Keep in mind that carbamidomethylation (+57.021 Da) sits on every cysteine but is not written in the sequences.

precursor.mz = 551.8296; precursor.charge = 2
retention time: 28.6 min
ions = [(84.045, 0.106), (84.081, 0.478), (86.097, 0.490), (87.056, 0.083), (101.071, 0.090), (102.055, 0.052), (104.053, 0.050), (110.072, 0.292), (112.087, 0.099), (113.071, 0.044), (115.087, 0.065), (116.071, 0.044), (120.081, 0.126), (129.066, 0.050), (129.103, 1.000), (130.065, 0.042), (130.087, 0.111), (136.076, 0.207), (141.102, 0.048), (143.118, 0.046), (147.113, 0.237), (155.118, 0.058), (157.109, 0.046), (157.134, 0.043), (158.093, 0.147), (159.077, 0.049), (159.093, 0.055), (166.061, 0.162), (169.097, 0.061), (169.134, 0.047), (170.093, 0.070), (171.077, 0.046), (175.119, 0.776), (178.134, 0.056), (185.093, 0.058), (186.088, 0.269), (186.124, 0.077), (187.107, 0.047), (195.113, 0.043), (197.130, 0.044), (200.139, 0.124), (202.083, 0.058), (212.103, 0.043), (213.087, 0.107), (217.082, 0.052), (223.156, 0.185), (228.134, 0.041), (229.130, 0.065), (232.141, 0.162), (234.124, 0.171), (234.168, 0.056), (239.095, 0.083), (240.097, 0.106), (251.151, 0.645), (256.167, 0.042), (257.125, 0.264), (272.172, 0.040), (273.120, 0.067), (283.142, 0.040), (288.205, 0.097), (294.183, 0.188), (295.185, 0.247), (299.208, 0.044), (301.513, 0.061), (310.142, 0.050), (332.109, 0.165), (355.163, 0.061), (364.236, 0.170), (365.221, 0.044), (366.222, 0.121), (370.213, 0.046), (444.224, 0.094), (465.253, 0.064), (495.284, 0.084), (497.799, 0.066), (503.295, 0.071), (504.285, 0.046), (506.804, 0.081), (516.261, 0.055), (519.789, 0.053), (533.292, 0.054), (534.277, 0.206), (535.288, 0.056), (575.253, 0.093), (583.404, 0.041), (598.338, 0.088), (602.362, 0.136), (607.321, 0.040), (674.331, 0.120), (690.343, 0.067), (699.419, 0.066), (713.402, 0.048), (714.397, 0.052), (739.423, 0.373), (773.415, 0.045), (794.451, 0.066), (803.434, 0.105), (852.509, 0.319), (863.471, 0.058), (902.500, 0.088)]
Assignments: 175.119: y(1), 288.205: y(2), 503.295: y(4), 602.362: y(5), 739.423: y(6), 370.213: y(6)²⁺, 852.509: y(7), 495.284: y(8)²⁺, 251.151: b(2), 364.236: b(3), 714.397: b(6), 157.109: y(1)-H2O, 158.093: y(1)-NH3, 223.156: a(2), 86.097: immonium L/I, 87.056: immonium N, 110.072: immonium H, 112.087: immonium R-NH3
Plausible peptides:
#1 LHLHVNTLR [99%]
Mods: none; Formula: C49H83N17O12; Monoisotopic mass: 1101.6407 Da; Mass error: +3.6 ppm; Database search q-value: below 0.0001; Species: Streptomyces peucetius

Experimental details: Sample: Streptomyces peucetius subsp. caesius. Proteins were proteolysed with trypsin. MS instrument: Q Exactive HF | fragmentation: HCD.